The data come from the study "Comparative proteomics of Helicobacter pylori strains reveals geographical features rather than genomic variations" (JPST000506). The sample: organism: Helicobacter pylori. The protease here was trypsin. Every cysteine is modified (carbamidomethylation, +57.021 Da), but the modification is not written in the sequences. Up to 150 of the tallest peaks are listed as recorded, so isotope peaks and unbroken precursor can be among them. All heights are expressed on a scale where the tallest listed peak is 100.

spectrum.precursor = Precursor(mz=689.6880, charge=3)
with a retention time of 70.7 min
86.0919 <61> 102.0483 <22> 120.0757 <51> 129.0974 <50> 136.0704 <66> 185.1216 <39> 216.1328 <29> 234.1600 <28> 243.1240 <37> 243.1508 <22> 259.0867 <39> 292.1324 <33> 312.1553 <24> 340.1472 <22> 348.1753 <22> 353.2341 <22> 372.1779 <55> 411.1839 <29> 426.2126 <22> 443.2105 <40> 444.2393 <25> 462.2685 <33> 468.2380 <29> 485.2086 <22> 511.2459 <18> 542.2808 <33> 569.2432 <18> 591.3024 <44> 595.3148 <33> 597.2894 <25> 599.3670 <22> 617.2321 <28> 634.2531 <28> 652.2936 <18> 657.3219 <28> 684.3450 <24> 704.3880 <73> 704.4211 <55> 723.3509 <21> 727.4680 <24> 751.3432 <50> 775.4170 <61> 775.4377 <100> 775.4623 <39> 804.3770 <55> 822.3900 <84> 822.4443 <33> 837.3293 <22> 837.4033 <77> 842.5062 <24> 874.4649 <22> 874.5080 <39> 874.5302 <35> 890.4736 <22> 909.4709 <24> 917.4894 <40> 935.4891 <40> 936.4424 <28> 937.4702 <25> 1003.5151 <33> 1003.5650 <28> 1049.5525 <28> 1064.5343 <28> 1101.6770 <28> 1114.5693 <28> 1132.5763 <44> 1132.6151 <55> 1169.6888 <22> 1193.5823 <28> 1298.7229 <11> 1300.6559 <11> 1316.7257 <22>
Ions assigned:
- 462.2685: y4
- 591.3024: y5 +E
- 704.3880: y6 +L
- 775.4170: y7 +A
- 874.5080: y8 +V
- 1003.5151: y9 +E
- 1132.5763: y10 +E
- 1316.7257: y12 +AI
- 292.1324: b2 +YQ
- 652.2936: b5 +CSI
- 751.3432: b6 +V
- 822.3900: b7 +A
- 935.4891: b8 +I
- 1064.5343: b9 +E
- 1193.5823: b10 +E
- 216.1328: y2-H2O
- 444.2393: y4-H2O
- 1114.5693: y10-H2O
- 1298.7229: y12-H2O
- 634.2531: b5-H2O
- 804.3770: b7-H2O
- 917.4894: b8-H2O
- 136.0704: a1
- 723.3509: a6
- 372.1779: IEE internal
Candidate sequences:
* YQCSIVAIEEVALEEVSK, 0.99
PTMs: only the fixed ones
Molecular formula: C90H147N21O32S
Calculated mass: 2066.0242 Da
Precursor mass error: +8.7 ppm
Share of listed intensity explained: 40%
Bonds covered: 11 of 17
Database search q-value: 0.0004
Precursor neutral mass: 2066.042 Da